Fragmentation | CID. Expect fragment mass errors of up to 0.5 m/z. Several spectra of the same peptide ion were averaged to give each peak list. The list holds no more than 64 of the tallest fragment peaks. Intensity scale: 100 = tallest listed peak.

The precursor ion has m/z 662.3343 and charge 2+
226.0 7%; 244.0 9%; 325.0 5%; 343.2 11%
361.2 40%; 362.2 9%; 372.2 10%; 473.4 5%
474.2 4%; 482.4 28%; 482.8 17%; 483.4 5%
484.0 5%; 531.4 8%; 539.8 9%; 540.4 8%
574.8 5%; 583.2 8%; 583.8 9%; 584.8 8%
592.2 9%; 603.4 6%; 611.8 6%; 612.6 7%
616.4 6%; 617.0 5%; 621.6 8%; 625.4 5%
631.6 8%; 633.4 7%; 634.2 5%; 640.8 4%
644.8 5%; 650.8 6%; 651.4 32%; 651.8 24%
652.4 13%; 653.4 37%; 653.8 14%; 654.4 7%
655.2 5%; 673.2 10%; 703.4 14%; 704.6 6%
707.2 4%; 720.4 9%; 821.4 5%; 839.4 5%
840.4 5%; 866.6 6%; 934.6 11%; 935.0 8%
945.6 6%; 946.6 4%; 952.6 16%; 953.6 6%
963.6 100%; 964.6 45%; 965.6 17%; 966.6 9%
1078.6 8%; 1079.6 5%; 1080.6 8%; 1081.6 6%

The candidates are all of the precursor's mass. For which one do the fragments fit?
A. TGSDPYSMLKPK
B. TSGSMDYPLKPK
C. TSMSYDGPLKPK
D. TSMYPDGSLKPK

Candidate A, TGSDPYSMLKPK.

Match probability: 0.99
What each peak is: 244.0: y2, 372.2: y3, 616.4: y5, 703.4: y6, 866.6: y7, 963.6: y8, 482.4: y8 2+, 1078.6: y9, 539.8: y9 2+, 361.2: b4, 839.4: b8, 952.6: b9, 1080.6: b10, 945.6: y8-H2O, 343.2: b4-H2O, 821.4: b8-H2O, 934.6: b9-H2O, 653.4: precursor-H2O 2+, 362.2: b4 13C, 704.6: y6 13C, 953.6: b9 13C, 964.6: y8 13C, 1079.6: y9 13C, 1081.6: b10 13C